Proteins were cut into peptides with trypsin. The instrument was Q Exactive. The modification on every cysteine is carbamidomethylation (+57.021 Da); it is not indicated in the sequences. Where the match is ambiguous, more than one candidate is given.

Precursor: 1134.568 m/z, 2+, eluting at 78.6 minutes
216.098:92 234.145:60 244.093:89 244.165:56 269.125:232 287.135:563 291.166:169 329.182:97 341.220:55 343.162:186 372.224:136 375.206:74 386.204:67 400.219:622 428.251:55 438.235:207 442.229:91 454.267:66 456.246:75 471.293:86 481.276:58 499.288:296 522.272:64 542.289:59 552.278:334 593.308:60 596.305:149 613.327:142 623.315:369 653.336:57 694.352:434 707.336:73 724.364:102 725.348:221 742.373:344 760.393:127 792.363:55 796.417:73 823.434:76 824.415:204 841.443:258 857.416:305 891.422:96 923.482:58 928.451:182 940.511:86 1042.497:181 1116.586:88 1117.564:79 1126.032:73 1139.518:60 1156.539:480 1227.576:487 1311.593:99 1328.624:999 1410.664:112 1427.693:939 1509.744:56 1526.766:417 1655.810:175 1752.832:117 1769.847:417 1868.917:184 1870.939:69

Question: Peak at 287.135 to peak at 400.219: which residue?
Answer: Difference 113.084, in line with leucine or isoleucine (L/I) (residue mass 113.084).

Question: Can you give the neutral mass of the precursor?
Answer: 2267.121 Da, which is the difference m/z − 1.00728 multiplied by 2.

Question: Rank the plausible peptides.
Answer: ASQIVNEVVTANNAYAANFGSK
Assignment confidence: secure, 99%
Other candidates: n/a

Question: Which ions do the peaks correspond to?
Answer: int(SQ) = 216.098; y2 = 234.145; int(NE) = 244.093; b3-H2O = 269.125; b3 = 287.135; y3 = 291.166; int(SQI) = 329.182; int(QIV) = 341.220; int(VNE) = 343.162; a4 = 372.224; int(VTAN) = 386.204; b4 = 400.219; int(SQIV) = 428.251; y4 = 438.235; int(VNEV) = 442.229; int(IVNE) = 456.246; a5 = 471.293; b5-H2O = 481.276; b5 = 499.288; y5 = 552.278; b6-NH3 = 596.305; b6 = 613.327; y6 = 623.315; y7 = 694.352; b7-H2O = 724.364; b7-NH3 = 725.348; b7 = 742.373; b8-H2O = 823.434; b8-NH3 = 824.415; b8 = 841.443; y8 = 857.416; b9-NH3 = 923.482; y9 = 928.451; b9 = 940.511; y10 = 1042.497; y11-NH3 = 1139.518; y11 = 1156.539; y12 = 1227.576; y13-NH3 = 1311.593; y13 = 1328.624; y14-NH3 = 1410.664; y14 = 1427.693; y15-NH3 = 1509.744; y15 = 1526.766; y16 = 1655.810; y17-NH3 = 1752.832; y17 = 1769.847; y18 = 1868.917

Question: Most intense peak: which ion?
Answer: m/z 1328.624 = y13; the last 13 residues (TANNAYAANFGSK), charge 1+.

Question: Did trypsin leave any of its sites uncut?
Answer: No missed sites.